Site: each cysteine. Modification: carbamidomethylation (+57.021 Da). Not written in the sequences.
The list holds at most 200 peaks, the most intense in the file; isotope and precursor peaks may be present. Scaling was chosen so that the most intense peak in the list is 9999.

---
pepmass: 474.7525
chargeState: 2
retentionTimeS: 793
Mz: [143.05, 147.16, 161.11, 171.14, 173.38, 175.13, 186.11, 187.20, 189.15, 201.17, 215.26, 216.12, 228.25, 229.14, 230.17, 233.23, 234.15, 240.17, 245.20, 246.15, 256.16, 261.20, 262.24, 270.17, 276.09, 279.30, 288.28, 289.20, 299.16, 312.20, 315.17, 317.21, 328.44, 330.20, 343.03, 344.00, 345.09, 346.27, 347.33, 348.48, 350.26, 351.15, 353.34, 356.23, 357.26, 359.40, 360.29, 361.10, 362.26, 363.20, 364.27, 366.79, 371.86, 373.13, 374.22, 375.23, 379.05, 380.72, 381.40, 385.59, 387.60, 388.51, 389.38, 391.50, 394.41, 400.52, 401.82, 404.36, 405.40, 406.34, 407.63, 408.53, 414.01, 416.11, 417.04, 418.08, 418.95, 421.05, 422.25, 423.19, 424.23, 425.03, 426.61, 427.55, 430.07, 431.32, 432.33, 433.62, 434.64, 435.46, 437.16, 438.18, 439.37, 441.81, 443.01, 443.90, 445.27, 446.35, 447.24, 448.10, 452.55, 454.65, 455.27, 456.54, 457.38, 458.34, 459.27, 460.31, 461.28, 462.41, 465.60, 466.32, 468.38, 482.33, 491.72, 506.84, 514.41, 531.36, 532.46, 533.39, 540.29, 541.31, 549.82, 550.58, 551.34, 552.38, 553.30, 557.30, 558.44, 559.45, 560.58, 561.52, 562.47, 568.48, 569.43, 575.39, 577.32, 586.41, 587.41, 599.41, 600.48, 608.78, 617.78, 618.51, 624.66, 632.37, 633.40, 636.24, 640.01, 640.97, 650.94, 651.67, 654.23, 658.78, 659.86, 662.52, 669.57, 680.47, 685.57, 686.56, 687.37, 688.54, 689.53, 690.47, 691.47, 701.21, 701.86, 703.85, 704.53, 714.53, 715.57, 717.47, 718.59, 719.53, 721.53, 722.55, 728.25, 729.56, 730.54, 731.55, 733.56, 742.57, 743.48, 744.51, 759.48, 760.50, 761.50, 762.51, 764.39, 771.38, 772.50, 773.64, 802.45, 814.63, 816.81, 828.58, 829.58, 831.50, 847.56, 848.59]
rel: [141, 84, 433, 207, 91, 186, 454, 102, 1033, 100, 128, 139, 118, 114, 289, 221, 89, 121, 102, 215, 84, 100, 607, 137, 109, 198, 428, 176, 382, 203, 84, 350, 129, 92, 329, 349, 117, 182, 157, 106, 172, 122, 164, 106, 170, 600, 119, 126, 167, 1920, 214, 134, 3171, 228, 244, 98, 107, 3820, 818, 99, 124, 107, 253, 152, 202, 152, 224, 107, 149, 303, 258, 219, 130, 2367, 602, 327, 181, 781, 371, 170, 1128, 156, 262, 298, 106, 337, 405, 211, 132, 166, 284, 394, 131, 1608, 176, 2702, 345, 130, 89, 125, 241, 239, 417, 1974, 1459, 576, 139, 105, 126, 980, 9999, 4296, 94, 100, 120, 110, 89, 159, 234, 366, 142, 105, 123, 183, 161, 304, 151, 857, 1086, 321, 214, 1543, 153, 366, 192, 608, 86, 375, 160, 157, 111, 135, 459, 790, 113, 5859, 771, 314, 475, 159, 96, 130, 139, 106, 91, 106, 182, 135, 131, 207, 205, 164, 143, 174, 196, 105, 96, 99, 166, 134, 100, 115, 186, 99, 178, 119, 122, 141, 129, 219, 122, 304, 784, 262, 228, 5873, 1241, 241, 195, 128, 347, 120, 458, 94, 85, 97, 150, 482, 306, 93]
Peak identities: a2 at 161.11 | b2-18 at 171.14 | b2 at 189.15 | y2 at 262.24 | b3-18 at 299.16 | b3 at 317.21 | y3 at 363.20 | y3 iso1 at 364.27 | y7-18^2+ at 371.86 | b4 at 374.22 | y7^2+ at 380.72 | y8^2+ at 424.23 | b5-18 at 455.27 | p-18^2+ at 465.60 | y5-18 at 557.30 | y5-17 or a6 at 558.44 | y5 at 575.39 | b6 at 586.41 | b6 iso1 at 587.41 | y6 at 632.37 | y6 iso1 at 633.40 | y7-17 at 743.48 | y7-17 iso1 at 744.51 | y7 at 760.50 | y7 iso1 at 761.50 | b8 at 802.45 | y8 at 847.56 | y8 iso1 at 848.59
Proposed sequence: TSQGVLTDK
Probability: 99%
Other possibilities: none found
Modified residues: none; Theoretical neutral mass: 947.4924 Da; Bond coverage: 7 of 8; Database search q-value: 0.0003; Neutral mass: 947.490 Da; Peptide ends: one end was not made by the enzyme

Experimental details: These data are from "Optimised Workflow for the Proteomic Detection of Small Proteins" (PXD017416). The sample was taken from Bacillus subtilis subsp. subtilis str. 168. Sample conditions: strain: 168 trp+; material: cells (intracellular proteins); extract: Arg-C digest; method: LTQ Orbitrap Elite, CID. Frag. method: CID. The fragment scans are low resolution (about ±0.5 m/z).